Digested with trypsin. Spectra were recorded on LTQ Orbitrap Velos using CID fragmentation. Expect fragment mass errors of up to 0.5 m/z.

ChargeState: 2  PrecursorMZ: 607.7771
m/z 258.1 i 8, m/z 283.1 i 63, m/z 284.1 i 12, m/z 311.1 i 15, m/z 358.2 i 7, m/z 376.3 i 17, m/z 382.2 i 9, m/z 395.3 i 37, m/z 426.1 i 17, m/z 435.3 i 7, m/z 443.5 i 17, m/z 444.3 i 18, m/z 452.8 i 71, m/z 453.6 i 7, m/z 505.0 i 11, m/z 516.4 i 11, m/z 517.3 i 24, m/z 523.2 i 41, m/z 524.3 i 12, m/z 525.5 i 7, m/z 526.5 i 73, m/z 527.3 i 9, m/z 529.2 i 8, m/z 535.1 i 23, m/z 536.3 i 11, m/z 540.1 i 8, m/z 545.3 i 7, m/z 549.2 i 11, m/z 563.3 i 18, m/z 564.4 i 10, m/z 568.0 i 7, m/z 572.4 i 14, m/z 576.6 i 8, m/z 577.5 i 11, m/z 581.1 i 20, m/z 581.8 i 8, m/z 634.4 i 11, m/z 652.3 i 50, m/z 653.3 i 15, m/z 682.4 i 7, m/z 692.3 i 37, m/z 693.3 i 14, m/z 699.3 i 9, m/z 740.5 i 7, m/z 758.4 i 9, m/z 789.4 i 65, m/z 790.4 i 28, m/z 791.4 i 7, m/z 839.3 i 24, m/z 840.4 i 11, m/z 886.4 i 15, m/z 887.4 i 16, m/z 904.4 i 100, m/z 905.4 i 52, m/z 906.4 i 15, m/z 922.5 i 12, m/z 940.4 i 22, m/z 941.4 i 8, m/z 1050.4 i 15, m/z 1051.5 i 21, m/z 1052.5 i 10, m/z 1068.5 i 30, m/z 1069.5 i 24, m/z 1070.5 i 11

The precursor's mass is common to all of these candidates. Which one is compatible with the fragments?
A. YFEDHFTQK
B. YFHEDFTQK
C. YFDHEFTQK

C, sequence YFDHEFTQK. How many b and y ions match? 12 for A, 13 for B and 17 for C.

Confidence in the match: 99%
Annotation:
  376.3 y3
  523.2 y4
  652.3 y5
  789.4 y6
  395.3 y6++
  904.4 y7
  452.8 y7++
  1051.5 y8
  526.5 y8++
  311.1 b2
  426.1 b3
  563.3 b4
  692.3 b5
  839.3 b6
  940.4 b7
  1068.5 b8
  258.1 y2-NH3
  358.2 y3-H2O
  886.4 y7-H2O
  887.4 y7-NH3
  545.3 b4-H2O
  1050.4 b8-H2O
  283.1 a2
  524.3 y4 M+1
  653.3 y5 M+1
  693.3 b5 M+1
  790.4 y6 M+1
  840.4 b6 M+1
  905.4 y7 M+1
  941.4 b7 M+1
  1052.5 y8 M+1
  1069.5 b8 M+1